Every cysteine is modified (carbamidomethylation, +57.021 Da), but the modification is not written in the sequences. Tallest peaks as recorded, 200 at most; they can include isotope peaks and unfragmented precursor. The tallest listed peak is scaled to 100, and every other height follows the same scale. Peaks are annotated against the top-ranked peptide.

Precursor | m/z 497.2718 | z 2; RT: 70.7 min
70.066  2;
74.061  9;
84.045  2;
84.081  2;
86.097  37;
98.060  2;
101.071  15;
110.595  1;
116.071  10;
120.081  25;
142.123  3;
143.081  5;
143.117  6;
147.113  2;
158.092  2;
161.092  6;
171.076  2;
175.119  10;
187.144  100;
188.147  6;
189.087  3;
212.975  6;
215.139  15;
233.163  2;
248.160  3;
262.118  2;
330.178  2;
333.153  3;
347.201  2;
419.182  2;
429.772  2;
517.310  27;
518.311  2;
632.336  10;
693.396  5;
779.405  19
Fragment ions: 74.061 is a1, 86.097 is L/I immonium, 120.081 is F immonium, 158.092 is y1-NH3, 175.119 is y1, 187.144 is a2, 188.147 is a2 M+1, 215.139 is b2, 330.178 is y3-NH3, 347.201 is y3, 517.310 is y5, 518.311 is y5 M+1, 632.336 is y6, 779.405 is y7
Candidate: TLFDGITAR
Certainty: 99%
Chemical formula: C44H72N12O14; Intensity explained: 76%; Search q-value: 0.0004; Observed mass: 992.529 Da; Residues the ladder does not order: T1-L2, G5-I6, T7-A8

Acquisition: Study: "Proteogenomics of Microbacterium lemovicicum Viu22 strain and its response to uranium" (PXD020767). Sample species: Microbacterium sp. LEw-1055. The sample: strain: Viu22. The digesting enzyme was trypsin. The mass spectrometer used for acquisition was Q Exactive HF.